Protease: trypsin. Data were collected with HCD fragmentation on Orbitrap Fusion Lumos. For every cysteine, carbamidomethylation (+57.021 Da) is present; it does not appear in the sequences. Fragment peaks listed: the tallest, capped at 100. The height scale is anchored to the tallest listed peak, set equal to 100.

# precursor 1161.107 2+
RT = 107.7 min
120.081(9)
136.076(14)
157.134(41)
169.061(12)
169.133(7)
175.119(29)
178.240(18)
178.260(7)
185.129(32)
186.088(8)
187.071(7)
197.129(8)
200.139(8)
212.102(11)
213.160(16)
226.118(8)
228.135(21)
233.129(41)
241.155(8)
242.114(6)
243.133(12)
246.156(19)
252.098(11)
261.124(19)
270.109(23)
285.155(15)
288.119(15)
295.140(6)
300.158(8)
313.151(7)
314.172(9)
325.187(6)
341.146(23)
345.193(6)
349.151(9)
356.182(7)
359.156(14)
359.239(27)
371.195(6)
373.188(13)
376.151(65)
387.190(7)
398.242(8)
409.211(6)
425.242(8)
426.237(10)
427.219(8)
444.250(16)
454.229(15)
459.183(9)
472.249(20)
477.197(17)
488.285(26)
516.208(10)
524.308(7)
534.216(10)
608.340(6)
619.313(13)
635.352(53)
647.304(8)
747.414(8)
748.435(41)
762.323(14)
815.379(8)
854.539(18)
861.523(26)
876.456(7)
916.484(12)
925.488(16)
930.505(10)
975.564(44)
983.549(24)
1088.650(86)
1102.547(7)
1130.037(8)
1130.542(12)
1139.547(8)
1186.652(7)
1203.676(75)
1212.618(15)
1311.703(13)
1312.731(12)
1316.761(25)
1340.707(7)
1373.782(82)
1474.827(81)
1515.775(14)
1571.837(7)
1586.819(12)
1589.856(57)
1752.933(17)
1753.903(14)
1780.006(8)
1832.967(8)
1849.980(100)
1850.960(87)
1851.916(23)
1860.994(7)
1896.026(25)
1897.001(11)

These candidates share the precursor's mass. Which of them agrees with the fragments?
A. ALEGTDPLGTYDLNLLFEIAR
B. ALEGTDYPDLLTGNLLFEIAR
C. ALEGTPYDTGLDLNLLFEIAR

Choice C (ALEGTPYDTGLDLNLLFEIAR).

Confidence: secure, 99%
Annotated peaks: 120.081 (imm F), 136.076 (imm Y), 157.134 (a2), 169.061 (internal EG-H2O), 175.119 (y1), 185.129 (b2), 187.071 (internal EG), 200.139 (internal LN-CO), 228.135 (internal LN), 233.129 (internal PY-CO), 243.133 (internal LE), 246.156 (y2), 261.124 (internal PY), 270.109 (internal EGT-H2O), 288.119 (internal EGT), 300.158 (internal LEG), 314.172 (b3), 359.239 (y3), 371.195 (b4), 376.151 (internal PYD), 387.190 (internal DTGL), 454.229 (b5-H2O), 477.197 (internal TPYD), 488.285 (y4), 635.352 (y5), 647.304 (internal PYDTGL), 748.435 (y6), 861.523 (y7), 916.484 (y16-H2O(2+)), 925.488 (y16(2+)), 975.564 (y8), 1088.650 (y9), 1186.652 (y10-NH3), 1203.676 (y10), 1316.761 (y11), 1373.782 (y12), 1474.827 (y13), 1571.837 (y14-H2O), 1589.856 (y14), 1752.933 (y15), 1849.980 (y16)